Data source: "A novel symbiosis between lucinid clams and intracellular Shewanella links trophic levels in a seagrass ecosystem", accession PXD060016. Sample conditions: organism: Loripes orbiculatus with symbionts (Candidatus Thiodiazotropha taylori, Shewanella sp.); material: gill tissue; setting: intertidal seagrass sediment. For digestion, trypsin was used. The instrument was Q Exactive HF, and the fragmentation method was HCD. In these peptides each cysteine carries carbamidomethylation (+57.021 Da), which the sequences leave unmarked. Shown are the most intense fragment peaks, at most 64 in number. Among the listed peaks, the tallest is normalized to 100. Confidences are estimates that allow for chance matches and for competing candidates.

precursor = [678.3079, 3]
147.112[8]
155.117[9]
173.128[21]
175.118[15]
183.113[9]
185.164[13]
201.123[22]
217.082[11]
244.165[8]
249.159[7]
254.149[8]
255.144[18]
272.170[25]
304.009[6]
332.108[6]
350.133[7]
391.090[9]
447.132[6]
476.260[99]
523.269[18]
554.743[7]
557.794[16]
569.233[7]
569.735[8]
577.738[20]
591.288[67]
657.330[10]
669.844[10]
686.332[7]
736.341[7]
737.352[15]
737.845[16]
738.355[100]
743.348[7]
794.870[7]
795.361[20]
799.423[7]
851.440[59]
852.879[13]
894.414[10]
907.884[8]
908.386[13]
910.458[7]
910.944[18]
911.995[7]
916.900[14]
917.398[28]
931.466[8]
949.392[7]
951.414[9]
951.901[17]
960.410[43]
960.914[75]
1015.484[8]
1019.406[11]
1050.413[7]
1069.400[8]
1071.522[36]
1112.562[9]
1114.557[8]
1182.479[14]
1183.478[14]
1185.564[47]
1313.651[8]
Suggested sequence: ISEDDCKNGYLFDGFPR (99%)
Molecular formula: C89H129N23O30S
Calculated mass: 2031.8996 Da
Precursor mass error: +1.1 ppm
Share of listed intensity explained: 72%
Backbone bonds with an ion: 14 of 16
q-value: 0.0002
Peak labels: 173.128 [a2], 175.118 [y1], 183.113 [b2-H2O], 201.123 [b2], 217.082 [int. SE], 255.144 [y2-NH3], 272.170 [y2], 332.108 [int. SED], 391.090 [int. DDC], 447.132 [int. SEDD], 476.260 [y4], 591.288 [y5], 657.330 [y11²⁺], 737.352 [y12²⁺], 738.355 [y6], 794.870 [y13²⁺], 851.440 [y7], 907.884 [y15-H2O²⁺], 908.386 [y15-NH3²⁺], 916.900 [y15²⁺], 917.398 [y15²⁺ isotope], 951.414 [y16-H2O²⁺], 951.901 [y16-NH3²⁺], 960.410 [y16²⁺], 960.914 [y16²⁺ isotope], 1019.406 [b9], 1071.522 [y9], 1182.479 [b10], 1183.478 [b10 isotope], 1185.564 [y10], 1313.651 [y11]